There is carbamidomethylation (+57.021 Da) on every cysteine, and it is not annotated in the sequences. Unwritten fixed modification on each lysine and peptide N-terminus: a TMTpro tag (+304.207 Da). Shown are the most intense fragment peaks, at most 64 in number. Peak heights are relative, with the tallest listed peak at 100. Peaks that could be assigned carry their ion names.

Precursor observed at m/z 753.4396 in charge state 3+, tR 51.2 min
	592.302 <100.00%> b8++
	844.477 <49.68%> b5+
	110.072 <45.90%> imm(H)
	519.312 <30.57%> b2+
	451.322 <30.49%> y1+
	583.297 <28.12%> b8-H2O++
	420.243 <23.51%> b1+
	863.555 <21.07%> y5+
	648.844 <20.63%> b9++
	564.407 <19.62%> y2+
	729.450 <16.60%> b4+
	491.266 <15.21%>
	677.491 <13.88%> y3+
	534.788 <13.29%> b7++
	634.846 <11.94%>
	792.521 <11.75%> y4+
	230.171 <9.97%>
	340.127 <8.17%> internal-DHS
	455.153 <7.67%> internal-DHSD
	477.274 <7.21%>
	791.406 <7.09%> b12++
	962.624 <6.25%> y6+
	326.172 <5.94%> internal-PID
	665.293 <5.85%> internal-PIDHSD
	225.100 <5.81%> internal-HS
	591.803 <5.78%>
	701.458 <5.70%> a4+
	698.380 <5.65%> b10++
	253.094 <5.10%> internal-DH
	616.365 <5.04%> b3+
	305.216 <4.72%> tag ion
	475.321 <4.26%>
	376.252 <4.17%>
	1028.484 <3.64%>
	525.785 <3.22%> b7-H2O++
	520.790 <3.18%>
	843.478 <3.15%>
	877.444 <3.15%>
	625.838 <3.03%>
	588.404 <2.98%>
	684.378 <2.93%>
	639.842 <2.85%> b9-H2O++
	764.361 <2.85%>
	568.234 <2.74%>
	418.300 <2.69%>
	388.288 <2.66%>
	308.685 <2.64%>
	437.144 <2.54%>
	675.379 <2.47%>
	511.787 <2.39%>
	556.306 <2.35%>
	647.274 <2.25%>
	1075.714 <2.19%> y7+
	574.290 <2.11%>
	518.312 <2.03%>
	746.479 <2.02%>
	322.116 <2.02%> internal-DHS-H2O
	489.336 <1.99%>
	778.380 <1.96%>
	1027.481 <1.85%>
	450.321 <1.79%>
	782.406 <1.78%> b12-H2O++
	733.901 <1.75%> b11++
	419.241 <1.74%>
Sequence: DVPIDHSDLVADLLK
Probability: 0.99
Error: +6.8 ppm | Share of listed intensity explained: 81% | Backbone bonds with an ion: 13 of 14 | Protein match: CLIP-associating protein 1 (Clasp1, Q80TV8) | Location: 1292-1306 | Taxon: Mus musculus | Stretches of unproven order: H6-S7

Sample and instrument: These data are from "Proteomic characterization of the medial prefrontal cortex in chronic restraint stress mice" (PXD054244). Species of origin: Mus musculus. Sample details: material: medial prefrontal cortex. The proteins had been digested by trypsin. Spectra from Orbitrap Fusion Lumos.